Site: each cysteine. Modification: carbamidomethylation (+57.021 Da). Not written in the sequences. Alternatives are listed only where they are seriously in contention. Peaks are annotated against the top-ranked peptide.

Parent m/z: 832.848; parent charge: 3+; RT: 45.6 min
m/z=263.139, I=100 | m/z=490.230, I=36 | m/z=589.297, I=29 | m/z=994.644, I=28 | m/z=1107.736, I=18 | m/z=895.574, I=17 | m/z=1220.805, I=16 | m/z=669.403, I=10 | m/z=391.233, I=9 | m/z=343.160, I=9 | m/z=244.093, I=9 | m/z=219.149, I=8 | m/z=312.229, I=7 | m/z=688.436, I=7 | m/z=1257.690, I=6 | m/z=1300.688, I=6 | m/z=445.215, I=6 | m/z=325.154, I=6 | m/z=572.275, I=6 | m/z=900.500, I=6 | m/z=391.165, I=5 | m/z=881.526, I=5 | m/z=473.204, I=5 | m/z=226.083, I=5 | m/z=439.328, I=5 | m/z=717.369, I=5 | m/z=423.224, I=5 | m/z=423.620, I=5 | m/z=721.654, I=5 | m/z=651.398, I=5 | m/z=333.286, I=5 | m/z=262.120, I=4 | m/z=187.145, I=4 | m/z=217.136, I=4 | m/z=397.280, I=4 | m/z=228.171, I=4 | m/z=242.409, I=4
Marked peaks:
219.149  a2+
226.083  int. NE-H2O
228.171  int. VK
244.093  int. NE
262.120  int. FN
263.139  y2+
312.229  int. LVV
343.160  int. NEV
391.233  y3+
439.328  int. ILIV
473.204  b4-NH3+
490.230  b4+
572.275  b5-NH3+
589.297  b5+
669.403  int. PTILMI
688.436  y6+
1257.690  b11+
Best hit: VFNEVPTILMILIVILVVVKPF
Probability: 90%
Formula: C124H206N24O27S
Theoretical neutral mass: 2495.5205 Da
Intensity explained: 62%
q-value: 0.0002
Protein: Protoporphyrinogen IX oxidase (A0A6F8ES92)
Location: 127-148
Species: Helicobacter pylori
Precursor neutral mass: 2495.522 Da
Residues whose order the peaks leave open: V1-E4, P6-I11, L12-L16, P21-F22

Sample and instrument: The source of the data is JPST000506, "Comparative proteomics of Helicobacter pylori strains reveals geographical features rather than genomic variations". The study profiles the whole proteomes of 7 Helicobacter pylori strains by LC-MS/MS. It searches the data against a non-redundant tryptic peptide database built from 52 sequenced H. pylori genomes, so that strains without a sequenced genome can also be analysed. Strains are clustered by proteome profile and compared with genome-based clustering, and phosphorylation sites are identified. Experimental condition: organism: Helicobacter pylori. For digestion, trypsin was used.